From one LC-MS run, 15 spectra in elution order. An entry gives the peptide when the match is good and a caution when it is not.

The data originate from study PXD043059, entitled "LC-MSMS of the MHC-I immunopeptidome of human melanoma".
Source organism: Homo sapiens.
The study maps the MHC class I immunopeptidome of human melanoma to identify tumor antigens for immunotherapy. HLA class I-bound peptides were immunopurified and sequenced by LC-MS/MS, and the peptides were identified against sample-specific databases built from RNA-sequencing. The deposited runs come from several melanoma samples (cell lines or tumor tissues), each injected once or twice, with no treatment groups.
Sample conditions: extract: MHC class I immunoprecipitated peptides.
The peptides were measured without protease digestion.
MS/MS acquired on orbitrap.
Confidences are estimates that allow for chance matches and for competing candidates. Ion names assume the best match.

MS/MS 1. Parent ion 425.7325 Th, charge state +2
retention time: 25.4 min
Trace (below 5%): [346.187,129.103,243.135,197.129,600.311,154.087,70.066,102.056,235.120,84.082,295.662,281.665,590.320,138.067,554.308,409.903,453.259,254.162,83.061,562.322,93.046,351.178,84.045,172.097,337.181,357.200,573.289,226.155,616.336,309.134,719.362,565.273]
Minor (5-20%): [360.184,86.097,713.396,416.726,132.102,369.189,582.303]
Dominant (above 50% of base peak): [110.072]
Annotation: 132.102 [y1 +L], 713.396 [y7], 357.200 [y7++], 235.120 [b2 +HP], 590.320 [b6], 295.662 [b6++], 719.362 [b7 +E], 360.184 [b7++], 243.135 [y2-H2O], 573.289 [b6-NH3], 351.178 [b7-H2O++], 562.322 [a6], 416.726 [precursor-H2O++], 254.162 [int(PR)], 453.259 [int(PRAGA)], 582.303 [int(PRAGAE)], 70.066 [Imm-P], 84.045 [Imm-E-H2O], 86.097 [Imm-L/I], 102.056 [Imm-E], 110.072 [Imm-H]
Top candidate: HPRAGAEL (fairly confident)
Elemental formula: C36H59N13O11
Monoisotopic mass: 849.4457 Da
Source protein: Phosphoribosylformylglycinamidine synthase (PFAS, O15067)
Neutral mass: 849.450 Da

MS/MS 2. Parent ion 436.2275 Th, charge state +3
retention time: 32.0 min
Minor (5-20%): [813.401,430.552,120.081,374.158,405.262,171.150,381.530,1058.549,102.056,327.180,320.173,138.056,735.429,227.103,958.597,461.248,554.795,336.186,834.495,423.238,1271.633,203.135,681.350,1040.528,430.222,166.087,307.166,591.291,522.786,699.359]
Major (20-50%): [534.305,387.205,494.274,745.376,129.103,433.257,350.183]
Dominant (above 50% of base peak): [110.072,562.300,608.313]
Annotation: 166.087 [y1 +F], 423.238 [y3 +RT], 494.274 [y4 +A], 608.313 [y5 +N], 745.376 [y6 +H], 320.173 [b2 +RY], 433.257 [b3 +I], 562.300 [b4 +E], 699.359 [b5 +H], 350.183 [b5++], 813.401 [b6 +N], 591.291 [y5-NH3], 681.350 [b5-H2O], 405.262 [a3], 534.305 [a4], 430.222 [precursor-H2O+++], 430.552 [precursor-NH3+++], 102.056 [Imm-E], 110.072 [Imm-H], 120.081 [Imm-F]
Top candidate: RYIEHNARTF (confident)
Elemental formula: C58H87N19O16
Monoisotopic mass: 1305.6578 Da
Neutral mass: 1305.661 Da

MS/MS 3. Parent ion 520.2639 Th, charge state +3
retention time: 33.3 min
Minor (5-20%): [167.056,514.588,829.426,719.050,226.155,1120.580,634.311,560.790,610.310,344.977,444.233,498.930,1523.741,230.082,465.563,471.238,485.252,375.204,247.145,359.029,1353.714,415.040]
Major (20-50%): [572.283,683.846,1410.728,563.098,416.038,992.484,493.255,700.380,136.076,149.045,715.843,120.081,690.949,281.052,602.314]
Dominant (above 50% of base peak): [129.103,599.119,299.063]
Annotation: 485.252 [y3 +YRF], 572.283 [y4 +S], 700.380 [y5 +K], 829.426 [y6 +E], 992.484 [y7 +Y], 1120.580 [y8 +K], 560.790 [y8++], 634.311 [y9++ +M[Oxidation]], 715.843 [y10++ +Y], 602.314 [y9-CH4SO++], 683.846 [y10-CH4SO++], 375.204 [b3-CH4SO], 498.930 [precursor-CH4SO+++], 514.588 [precursor-NH3+++], 120.081 [Imm-F], 136.076 [Imm-Y]
Top candidate: KYM[Oxidation]KYEKSYRF (confident)
Elemental formula: C73H107N17O19S
Monoisotopic mass: 1557.7650 Da
Source protein: Histone acetyltransferase KAT8 (KAT8, Q9H7Z6)
Neutral mass: 1557.770 Da

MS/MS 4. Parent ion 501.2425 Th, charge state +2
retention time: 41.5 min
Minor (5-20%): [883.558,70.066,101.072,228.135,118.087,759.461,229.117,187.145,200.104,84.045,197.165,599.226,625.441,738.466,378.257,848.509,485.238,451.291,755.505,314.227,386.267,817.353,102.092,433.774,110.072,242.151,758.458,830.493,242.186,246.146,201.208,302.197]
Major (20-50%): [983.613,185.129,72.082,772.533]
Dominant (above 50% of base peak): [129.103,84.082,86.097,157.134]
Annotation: 485.238 [y4], 817.353 [y7 +ANM[Oxidation]], 185.129 [b2 +AL], 157.134 [a2], 84.045 [Imm-E-H2O], 86.097 [Imm-L/I], 110.072 [Imm-H]
Top candidate: ALANM[Oxidation]HESL (fairly confident)
Elemental formula: C41H68N12O15S
Monoisotopic mass: 1000.4648 Da
Source protein: Exocyst complex component 4 (EXOC4, Q96A65)
Neutral mass: 1000.470 Da

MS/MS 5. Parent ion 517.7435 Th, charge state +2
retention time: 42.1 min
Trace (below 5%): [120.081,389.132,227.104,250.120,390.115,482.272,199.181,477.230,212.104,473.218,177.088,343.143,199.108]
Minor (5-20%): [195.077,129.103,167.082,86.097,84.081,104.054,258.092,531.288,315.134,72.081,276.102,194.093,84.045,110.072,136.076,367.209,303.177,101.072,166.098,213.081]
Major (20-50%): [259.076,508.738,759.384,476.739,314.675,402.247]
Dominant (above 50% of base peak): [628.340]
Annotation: 303.177 [y3 +RGA], 402.247 [y4 +V], 531.288 [y5 +E], 628.340 [y6 +P], 314.675 [y6++], 759.384 [y7 +M], 276.102 [b2 +QM[Oxidation]], 473.218 [b8++], 212.104 [b2-CH4SO], 258.092 [b2-H2O], 259.076 [b2-NH3], 343.143 [b3-CH4SO], 389.132 [b3-H2O], 390.115 [b3-NH3], 101.072 [a1], 508.738 [precursor-H2O++], 199.108 [int(PE-CO)], 227.104 [int(PE)], 482.272 [int(PEVR)], 72.081 [Imm-V], 84.045 [Imm-E-H2O], 104.054 [Imm-M]
Top candidate: QM[Oxidation]MPEVRGA (confident)
Elemental formula: C41H71N13O14S2
Monoisotopic mass: 1033.4685 Da
Source protein: V-type proton ATPase subunit E 1 (ATP6V1E1, P36543)
Neutral mass: 1033.472 Da

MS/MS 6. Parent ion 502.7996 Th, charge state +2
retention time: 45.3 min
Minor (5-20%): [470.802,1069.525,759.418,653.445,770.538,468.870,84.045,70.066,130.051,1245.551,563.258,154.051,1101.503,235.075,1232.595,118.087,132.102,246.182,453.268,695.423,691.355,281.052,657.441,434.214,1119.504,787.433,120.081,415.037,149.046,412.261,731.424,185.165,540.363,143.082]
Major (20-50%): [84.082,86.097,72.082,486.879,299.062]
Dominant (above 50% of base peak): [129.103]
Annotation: 118.087 [y1 +V], 246.182 [y2 +K], 657.441 [y6], 235.075 [b2 +SM[Oxidation]], 759.418 [b7], 695.423 [b7-CH4SO], 731.424 [a7], 470.802 [precursor-CH4SO++], 72.082 [Imm-V], 84.082 [Imm-K-NH3], 86.097 [Imm-L/I]
Top candidate: SM[Oxidation]LGRVVKV (fairly confident)
Elemental formula: C43H81N13O12S
Monoisotopic mass: 1003.5848 Da
Source protein: Potassium voltage-gated channel subfamily KQT member 5 (KCNQ5, Q9NR82)
Neutral mass: 1003.585 Da

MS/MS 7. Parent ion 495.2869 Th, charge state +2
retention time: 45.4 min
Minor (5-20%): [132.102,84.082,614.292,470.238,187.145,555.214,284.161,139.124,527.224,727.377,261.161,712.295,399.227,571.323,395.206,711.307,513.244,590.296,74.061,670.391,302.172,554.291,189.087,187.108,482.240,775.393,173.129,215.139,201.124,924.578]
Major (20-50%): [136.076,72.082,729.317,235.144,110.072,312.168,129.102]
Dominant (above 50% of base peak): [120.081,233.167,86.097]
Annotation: 132.102 [y1 +I], 571.323 [b5], 670.391 [b6 +V], 215.139 [y2-H2O], 302.172 [y3-H2O], 554.291 [b5-NH3], 72.082 [Imm-V], 74.061 [Imm-T], 84.082 [Imm-K-NH3], 86.097 [Imm-L/I]
Top candidate: KLSNQVSTI (fairly confident)
Elemental formula: C42H76N12O15
Monoisotopic mass: 988.5553 Da
Source protein: E3 ubiquitin-protein ligase HECTD1 (HECTD1, Q9ULT8)
Neutral mass: 988.559 Da

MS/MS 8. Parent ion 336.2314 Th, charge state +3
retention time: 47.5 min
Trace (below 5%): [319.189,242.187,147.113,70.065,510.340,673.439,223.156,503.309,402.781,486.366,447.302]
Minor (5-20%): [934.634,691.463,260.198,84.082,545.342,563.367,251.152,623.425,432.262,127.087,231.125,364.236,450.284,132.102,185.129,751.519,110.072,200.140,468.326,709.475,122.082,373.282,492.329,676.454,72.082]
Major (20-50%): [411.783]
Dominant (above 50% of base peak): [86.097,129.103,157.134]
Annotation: 132.102 [y1 +I], 260.198 [y2 +K], 373.282 [y3 +I], 486.366 [y4 +L], 623.425 [y5 +H], 751.519 [y6 +K], 411.783 [y7++ +A], 468.326 [y8++ +L], 185.129 [b2 +AL], 242.187 [y2-H2O], 503.309 [b5-H2O], 157.134 [a2], 200.140 [int(AK)], 223.156 [int(HL-CO)], 251.152 [int(HL)], 364.236 [int(HLI)], 450.284 [int(LAKH)], 492.329 [int(KHLI)], 84.082 [Imm-K-NH3], 86.097 [Imm-L/I], 110.072 [Imm-H]
Top candidate: ALAKHLIKI (tentative); LAKALHLLK (tentative)
Neutral mass: 1005.672 Da

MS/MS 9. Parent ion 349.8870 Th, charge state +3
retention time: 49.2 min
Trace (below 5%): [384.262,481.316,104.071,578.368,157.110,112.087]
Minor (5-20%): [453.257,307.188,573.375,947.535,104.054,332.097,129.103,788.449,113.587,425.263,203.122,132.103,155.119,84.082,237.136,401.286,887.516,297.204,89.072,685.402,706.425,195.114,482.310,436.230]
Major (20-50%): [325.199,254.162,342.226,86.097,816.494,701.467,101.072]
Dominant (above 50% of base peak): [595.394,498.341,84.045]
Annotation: 132.103 [y1 +L], 401.286 [y3 +RL], 498.341 [y4 +P], 595.394 [y5 +P], 254.162 [b2 +RP], 325.199 [b3 +A], 453.257 [b4 +Q], 384.262 [y3-NH3], 481.316 [y4-NH3], 578.368 [y5-NH3], 706.425 [y6-NH3], 237.136 [b2-NH3], 307.188 [b3-H2O], 436.230 [b4-NH3], 297.204 [a3], 425.263 [a4], 195.114 [int(PP)], 84.045 [Imm-Q-NH3], 86.097 [Imm-L/I], 101.072 [Imm-Q], 112.087 [Imm-R-NH3]
Top candidate: RPAQPPRLL (confident)
Elemental formula: C47H82N16O11
Monoisotopic mass: 1046.6349 Da
Source protein: Glycosylated lysosomal membrane protein (GLMP, Q8WWB7)
Neutral mass: 1046.639 Da

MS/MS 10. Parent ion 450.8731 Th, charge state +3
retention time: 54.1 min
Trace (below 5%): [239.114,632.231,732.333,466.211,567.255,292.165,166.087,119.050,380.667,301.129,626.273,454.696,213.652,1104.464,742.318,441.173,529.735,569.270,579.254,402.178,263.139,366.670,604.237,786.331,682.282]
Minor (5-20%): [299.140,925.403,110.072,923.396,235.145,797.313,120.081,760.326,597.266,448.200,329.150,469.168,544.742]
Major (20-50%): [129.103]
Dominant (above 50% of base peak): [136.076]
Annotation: 166.087 [y1 +F], 329.150 [y2 +Y], 466.211 [y3 +H], 567.255 [y4 +T], 682.282 [y5 +D], 797.313 [y6 +D], 925.403 [y7 +K], 544.742 [y8++ +Y], 626.273 [y9++ +Y], 263.139 [b2 +VY], 448.200 [y3-H2O], 454.696 [y7-NH3++], 235.145 [a2], 239.114 [int(TH)], 292.165 [int(YK)], 301.129 [int(HY)], 402.178 [int(THY)], 469.168 [int(DDTH)], 110.072 [Imm-H], 120.081 [Imm-F], 136.076 [Imm-Y]
Top candidate: VYYKDDTHYF (confident)
Elemental formula: C65H83N13O19
Monoisotopic mass: 1349.5928 Da
Neutral mass: 1349.597 Da

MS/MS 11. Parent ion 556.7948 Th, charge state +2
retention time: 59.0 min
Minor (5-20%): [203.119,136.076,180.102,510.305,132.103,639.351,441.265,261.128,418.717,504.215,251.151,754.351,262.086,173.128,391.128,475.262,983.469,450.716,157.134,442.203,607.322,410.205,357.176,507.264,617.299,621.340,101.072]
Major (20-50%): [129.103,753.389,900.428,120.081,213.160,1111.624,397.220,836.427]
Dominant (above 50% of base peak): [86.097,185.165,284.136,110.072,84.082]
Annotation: 284.136 [y3 +HGA], 397.220 [y4 +L], 510.305 [y5 +I], 639.351 [y6 +E], 753.389 [y7 +N], 900.428 [y8 +M[Oxidation]], 450.716 [y8++], 507.264 [y9++ +L], 213.160 [b2 +VL], 621.340 [y6-H2O], 836.427 [y8-CH4SO], 418.717 [y8-CH4SO++], 442.203 [y8-NH3++], 475.262 [y9-CH4SO++], 185.165 [a2], 251.151 [int(LH)], 261.128 [int(LM[Oxidation])], 262.086 [int(M[Oxidation]N)], 357.176 [int(NEI)], 391.128 [int(M[Oxidation]NE)], 504.215 [int(LM[Oxidation]NE)], 86.097 [Imm-L/I], 110.072 [Imm-H]
Top candidate: VLM[Oxidation]NEILHGA (confident)
Elemental formula: C48H81N13O15S
Monoisotopic mass: 1111.5696 Da
Source protein: N-acetyltaurine hydrolase (PTER, Q96BW5)
Neutral mass: 1111.575 Da

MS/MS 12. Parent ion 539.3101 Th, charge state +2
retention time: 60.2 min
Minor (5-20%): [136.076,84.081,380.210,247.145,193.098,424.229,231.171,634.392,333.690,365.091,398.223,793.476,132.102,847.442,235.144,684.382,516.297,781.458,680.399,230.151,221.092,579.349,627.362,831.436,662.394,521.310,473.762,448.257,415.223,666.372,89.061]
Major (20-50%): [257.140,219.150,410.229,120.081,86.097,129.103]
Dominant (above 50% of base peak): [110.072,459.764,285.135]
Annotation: 132.102 [y1 +I], 231.171 [y2 +V], 579.349 [y5 +KGY], 680.399 [y6 +T], 793.476 [y7 +I], 285.135 [b2 +HF], 398.223 [b3 +I], 627.362 [b5 +TK], 684.382 [b6 +G], 847.442 [b7 +Y], 424.229 [b7++], 473.762 [b8++ +V], 662.394 [y6-H2O], 380.210 [b3-H2O], 666.372 [b6-H2O], 333.690 [b6-H2O++], 415.223 [b7-H2O++], 257.140 [a2], 193.098 [int(GY-CO)], 221.092 [int(GY)], 230.151 [int(TK)], 448.257 [int(KGYV)], 84.081 [Imm-K-NH3], 86.097 [Imm-L/I], 110.072 [Imm-H], 120.081 [Imm-F], 136.076 [Imm-Y]
Top candidate: HFITKGYVI (confident)
Elemental formula: C53H80N12O12
Monoisotopic mass: 1076.6019 Da
Source protein: Transmembrane protein 70, mitochondrial (TMEM70, Q9BUB7)
Neutral mass: 1076.606 Da

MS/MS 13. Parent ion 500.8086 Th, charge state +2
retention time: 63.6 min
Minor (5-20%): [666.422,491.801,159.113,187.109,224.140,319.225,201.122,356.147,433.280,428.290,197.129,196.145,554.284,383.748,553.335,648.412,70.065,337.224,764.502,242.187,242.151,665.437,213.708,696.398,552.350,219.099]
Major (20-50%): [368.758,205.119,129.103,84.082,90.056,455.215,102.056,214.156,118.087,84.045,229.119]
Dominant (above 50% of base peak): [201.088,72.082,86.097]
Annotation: 90.056 [y1 +A], 219.099 [y2 +E], 242.151 [b2 +QL], 201.088 [y2-H2O], 224.140 [b2-H2O], 337.224 [b3-H2O], 552.350 [b5-H2O], 553.335 [b5-NH3], 665.437 [b6-H2O], 666.422 [b6-NH3], 764.502 [b7-H2O], 214.156 [a2], 491.801 [precursor-H2O++], 201.122 [int(SI)], 229.119 [int(VE)], 242.187 [int(IK)], 72.082 [Imm-V], 84.045 [Imm-E-H2O], 84.082 [Imm-K-NH3], 86.097 [Imm-L/I], 102.056 [Imm-E]
Top candidate: QLIKSIVEA (fairly confident)
Elemental formula: C45H81N11O14
Monoisotopic mass: 999.5964 Da
Source protein: E3 ubiquitin-protein ligase TRIM63 (TRIM63, Q969Q1)
Neutral mass: 999.603 Da

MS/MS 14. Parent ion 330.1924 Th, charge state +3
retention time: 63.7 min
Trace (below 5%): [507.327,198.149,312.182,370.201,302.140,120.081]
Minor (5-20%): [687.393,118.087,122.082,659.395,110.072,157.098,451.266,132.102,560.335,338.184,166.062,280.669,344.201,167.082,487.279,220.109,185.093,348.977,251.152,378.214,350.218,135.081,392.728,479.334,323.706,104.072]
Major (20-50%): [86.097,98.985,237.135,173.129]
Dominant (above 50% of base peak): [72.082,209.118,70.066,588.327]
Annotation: 118.087 [y1 +V], 338.184 [b3 +SLH], 451.266 [b4 +L], 588.327 [b5 +H], 687.393 [b6 +V], 344.201 [b6++], 392.728 [b7++ +P], 173.129 [a2], 560.335 [a5], 157.098 [int(PS-CO)], 167.082 [int(PS-H2O)], 185.093 [int(PS)], 237.135 [int(HV)], 251.152 [int(LH)], 350.218 [int(LHV)], 487.279 [int(HLHV)], 70.066 [Imm-P], 72.082 [Imm-V], 86.097 [Imm-L/I], 110.072 [Imm-H]
Top candidate: SLHLHVPSV (confident)
Elemental formula: C45H73N13O12
Monoisotopic mass: 987.5502 Da
Source protein: Mediator of RNA polymerase II transcription subunit 13 (MED13, Q9UHV7)
Neutral mass: 987.555 Da

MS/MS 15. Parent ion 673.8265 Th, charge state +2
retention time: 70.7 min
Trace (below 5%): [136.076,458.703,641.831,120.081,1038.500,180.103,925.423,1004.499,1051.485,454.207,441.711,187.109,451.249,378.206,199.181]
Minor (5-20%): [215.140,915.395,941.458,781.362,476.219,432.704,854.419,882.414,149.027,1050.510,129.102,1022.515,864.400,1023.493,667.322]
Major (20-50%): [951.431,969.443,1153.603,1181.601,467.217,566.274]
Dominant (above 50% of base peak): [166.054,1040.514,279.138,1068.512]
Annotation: 166.054 [y1 +M[Oxidation]], 279.138 [y2 +L], 378.206 [y3 +V], 451.249 [b3 +RFF], 566.274 [b4 +D], 667.322 [b5 +T], 781.362 [b6 +N], 882.414 [b7 +T], 441.711 [b7++], 969.443 [b8 +S], 1068.512 [b9 +V], 1181.601 [b10 +L], 215.140 [y2-CH4SO], 864.400 [b7-H2O], 432.704 [b7-H2O++], 951.431 [b8-H2O], 476.219 [b8-H2O++], 1050.510 [b9-H2O], 1051.485 [b9-NH3], 854.419 [a7], 1040.514 [a9], 1153.603 [a10], 641.831 [precursor-CH4SO++], 187.109 [int(SV)], 120.081 [Imm-F]
Top candidate: RFFDTNTSVLM[Oxidation] (confident)
Elemental formula: C59H91N15O19S
Monoisotopic mass: 1345.6336 Da
Source protein: Cytoskeleton-associated protein 5 (CKAP5, Q14008)
Neutral mass: 1345.638 Da